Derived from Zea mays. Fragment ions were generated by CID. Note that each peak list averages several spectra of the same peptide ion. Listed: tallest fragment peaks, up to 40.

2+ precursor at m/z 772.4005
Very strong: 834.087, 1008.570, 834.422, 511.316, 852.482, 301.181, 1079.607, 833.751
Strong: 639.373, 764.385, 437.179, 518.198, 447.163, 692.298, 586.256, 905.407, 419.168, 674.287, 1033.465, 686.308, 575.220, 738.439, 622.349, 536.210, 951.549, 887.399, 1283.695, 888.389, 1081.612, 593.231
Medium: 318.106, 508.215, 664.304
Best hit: EMGFAGVNVQPLPGK [99%]
Elemental formula: C69H110N18O20S
Calculated monoisotopic mass: 1542.7864 Da
Cleavages seen: 10 of 14
Ion assignments: y3 = 301.18, b3 = 318.11, b4-H2O = 447.16, a5 = 508.22, y5 = 511.32, b5-H2O = 518.20, b5 = 536.21, b6-H2O = 575.22, b6 = 593.23, y6-NH3 = 622.35, y6 = 639.37, a7 = 664.30, b7-H2O = 674.29, b7 = 692.30, y7 = 738.44, y8 = 852.48, b9-H2O = 887.40, b9-H2O isotope = 888.39, b9 = 905.41, y9 = 951.55, y10 = 1008.57, b10 = 1033.47, y11 = 1079.61, y13 = 1283.70